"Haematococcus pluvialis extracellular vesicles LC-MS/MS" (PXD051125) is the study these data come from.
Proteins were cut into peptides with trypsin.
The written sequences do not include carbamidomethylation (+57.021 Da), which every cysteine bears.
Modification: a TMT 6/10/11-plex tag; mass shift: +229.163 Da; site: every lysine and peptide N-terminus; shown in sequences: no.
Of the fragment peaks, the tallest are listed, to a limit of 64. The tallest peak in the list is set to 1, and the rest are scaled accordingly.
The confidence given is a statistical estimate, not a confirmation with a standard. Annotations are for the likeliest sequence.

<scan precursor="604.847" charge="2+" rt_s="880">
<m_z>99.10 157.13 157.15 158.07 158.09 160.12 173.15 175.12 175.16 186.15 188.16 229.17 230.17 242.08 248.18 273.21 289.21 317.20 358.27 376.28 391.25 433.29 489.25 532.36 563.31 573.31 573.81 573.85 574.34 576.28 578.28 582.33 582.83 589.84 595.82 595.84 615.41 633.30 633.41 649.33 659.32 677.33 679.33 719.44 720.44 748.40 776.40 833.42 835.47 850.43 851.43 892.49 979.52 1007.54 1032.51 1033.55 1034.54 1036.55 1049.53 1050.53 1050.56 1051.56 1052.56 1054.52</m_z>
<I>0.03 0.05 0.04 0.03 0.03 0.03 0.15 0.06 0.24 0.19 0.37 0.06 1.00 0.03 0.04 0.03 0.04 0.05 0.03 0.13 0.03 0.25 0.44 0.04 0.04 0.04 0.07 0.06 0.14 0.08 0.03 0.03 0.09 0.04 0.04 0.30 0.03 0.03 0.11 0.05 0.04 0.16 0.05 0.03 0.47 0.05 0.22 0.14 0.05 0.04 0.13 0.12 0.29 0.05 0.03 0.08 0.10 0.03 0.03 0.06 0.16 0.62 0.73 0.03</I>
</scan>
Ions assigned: y1 at 376.28, y2 at 433.29, y3 at 532.36, y4 at 633.41, y5 at 720.44, y6 at 835.47, y7 at 892.49, b1 at 317.20, b3 at 489.25, b4 at 576.28, b5 at 677.33, b6 at 776.40, b7 at 833.42, y4-H2O at 615.41, b5-H2O at 659.32, a1 at 289.21, a5 at 649.33, a6 at 748.40, precursor-H2O^2 at 595.84, cleaved tag at 230.17
Best match: SGDSTVGK, 99%
Formula: C45[13C]8H91N11[15N]2O18
Theoretical neutral mass: 1207.6814 Da
Bonds covered: 7 of 7
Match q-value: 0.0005
Precursor neutral mass: 1207.679 Da